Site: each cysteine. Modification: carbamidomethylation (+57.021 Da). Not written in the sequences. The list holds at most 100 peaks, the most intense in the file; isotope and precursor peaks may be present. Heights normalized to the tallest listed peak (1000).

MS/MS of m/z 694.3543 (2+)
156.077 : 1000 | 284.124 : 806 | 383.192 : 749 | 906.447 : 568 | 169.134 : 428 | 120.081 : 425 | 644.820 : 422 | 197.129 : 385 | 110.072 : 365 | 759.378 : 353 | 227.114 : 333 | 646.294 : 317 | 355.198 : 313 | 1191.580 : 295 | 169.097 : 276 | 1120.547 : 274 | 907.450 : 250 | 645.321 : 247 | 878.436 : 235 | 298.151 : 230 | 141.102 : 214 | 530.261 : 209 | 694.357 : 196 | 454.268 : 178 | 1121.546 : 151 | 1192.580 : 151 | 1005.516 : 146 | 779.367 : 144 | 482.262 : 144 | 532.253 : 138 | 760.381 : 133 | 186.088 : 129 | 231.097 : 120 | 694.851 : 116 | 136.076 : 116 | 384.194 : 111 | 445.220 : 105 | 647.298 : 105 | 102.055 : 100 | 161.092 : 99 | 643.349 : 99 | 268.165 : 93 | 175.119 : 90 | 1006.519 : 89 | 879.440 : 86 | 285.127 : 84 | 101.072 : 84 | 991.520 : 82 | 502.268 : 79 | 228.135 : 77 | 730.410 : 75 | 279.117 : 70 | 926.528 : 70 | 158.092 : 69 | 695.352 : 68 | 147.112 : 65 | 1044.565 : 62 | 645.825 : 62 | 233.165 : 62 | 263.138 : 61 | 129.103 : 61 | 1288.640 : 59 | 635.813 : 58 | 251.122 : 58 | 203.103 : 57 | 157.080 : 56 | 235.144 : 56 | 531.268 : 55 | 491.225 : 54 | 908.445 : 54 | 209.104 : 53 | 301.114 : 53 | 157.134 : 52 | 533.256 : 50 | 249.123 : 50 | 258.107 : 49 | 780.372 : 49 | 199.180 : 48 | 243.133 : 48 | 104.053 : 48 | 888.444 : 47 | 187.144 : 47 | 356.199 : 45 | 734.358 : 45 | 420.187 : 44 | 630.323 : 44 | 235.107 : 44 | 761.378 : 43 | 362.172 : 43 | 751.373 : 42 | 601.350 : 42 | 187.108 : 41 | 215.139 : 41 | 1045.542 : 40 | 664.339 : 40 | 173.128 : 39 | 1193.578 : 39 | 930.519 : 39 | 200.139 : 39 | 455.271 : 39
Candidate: VPADVFINSFAAH 0.99
Mass error: +0.6 ppm
Matched intensity: 78%
Observed mass: 1386.694 Da
Peptide ends: one end was not made by the enzyme
Order taken from the database: none
Peaks accounted for:
110.072 imm. H
120.081 imm. F
141.102 int PA-CO
156.077 y1
157.080 y1+i
169.097 int PA
169.134 a2
197.129 b2
200.139 int IN-CO
209.104 y2-H2O
227.114 y2
228.135 int IN
235.107 int SF
268.165 b3
284.124 int PAD
285.127 int PAD+i
298.151 y3
355.198 a4
356.199 a4+i
362.172 int DVF
383.192 b4
384.194 b4+i
420.187 int NSFA
445.220 y4
454.268 a5
455.271 a5+i
482.262 b5
530.261 int PADVF
531.268 int PADVF+i
532.253 y5
533.256 y5+i
635.813 y12-H2O^2
643.349 int PADVFI
644.820 y12^2
645.321 y12^2+i
645.825 y12^2+2i
646.294 y6
647.298 y6+i
694.357 precursor^2
759.378 y7
760.381 y7+i
761.378 y7+2i
888.444 y8-H2O
906.447 y8
907.450 y8+i
908.445 y8+2i
1005.516 y9
1006.519 y9+i
1120.547 y10
1121.546 y10+i
1191.580 y11
1192.580 y11+i
1193.578 y11+2i
1288.640 y12

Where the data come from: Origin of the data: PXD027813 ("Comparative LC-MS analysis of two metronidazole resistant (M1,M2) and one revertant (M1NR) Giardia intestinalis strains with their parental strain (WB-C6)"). The origin of the sample is Giardia lamblia ATCC 50803. Sample details: material: trophozoite cells; medium: TYI-S-33; strain: WB-C6; genotype: parental, metronidazole sensitive. Proteolysis: trypsin. MS/MS on Q Exactive Plus, fragmentation by HCD.